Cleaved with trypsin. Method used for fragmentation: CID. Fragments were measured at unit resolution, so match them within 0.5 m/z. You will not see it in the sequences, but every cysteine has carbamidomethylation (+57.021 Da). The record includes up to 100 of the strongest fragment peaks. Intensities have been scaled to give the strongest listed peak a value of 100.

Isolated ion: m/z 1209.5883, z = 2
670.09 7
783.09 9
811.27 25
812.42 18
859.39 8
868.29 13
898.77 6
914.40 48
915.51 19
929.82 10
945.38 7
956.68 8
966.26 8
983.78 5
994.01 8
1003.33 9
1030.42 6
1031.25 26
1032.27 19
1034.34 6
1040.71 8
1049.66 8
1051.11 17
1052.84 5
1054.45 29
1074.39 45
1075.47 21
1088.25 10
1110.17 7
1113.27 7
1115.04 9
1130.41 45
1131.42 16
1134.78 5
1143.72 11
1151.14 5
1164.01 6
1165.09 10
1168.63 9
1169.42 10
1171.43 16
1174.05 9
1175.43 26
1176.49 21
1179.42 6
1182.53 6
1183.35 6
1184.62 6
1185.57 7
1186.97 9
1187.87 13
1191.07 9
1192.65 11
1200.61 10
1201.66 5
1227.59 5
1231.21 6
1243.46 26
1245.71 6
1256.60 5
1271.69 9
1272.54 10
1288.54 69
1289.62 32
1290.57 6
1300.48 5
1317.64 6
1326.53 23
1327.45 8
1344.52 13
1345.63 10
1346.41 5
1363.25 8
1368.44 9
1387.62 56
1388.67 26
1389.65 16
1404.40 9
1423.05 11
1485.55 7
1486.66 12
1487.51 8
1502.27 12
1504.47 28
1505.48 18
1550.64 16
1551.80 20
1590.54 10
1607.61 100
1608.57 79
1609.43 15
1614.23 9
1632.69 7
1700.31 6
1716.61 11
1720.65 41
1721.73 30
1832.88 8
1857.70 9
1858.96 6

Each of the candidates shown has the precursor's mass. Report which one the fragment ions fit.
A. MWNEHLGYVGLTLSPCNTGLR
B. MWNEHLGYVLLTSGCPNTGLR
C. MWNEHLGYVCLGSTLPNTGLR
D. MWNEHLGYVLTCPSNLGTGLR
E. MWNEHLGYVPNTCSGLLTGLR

Result: D, MWNEHLGYVLTCPSNLGTGLR.

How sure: 99%
Peak labels: a5 = 670.09; b6 = 811.27; b7 = 868.29; y9 = 914.40; y9 13C = 915.51; y18++ = 994.01; a8 = 1003.33; b8 = 1031.25; b8 13C = 1032.27; y19++ = 1051.11; y10 = 1074.39; y10 13C = 1075.47; b9-NH3 = 1113.27; b9 = 1130.41; b9 13C = 1131.42; y11 = 1175.43; y11 13C = 1176.49; precursor-H2O++ = 1200.61; b10 = 1243.46; y12 = 1288.54; y12 13C = 1289.62; b11-H2O = 1326.53; b11 = 1344.52; b11 13C = 1345.63; y13 = 1387.62; y13 13C = 1388.67; b12 = 1504.47; b12 13C = 1505.48; y14 = 1550.64; y15 = 1607.61; y15 13C = 1608.57; y16 = 1720.65; y16 13C = 1721.73; y17 = 1857.70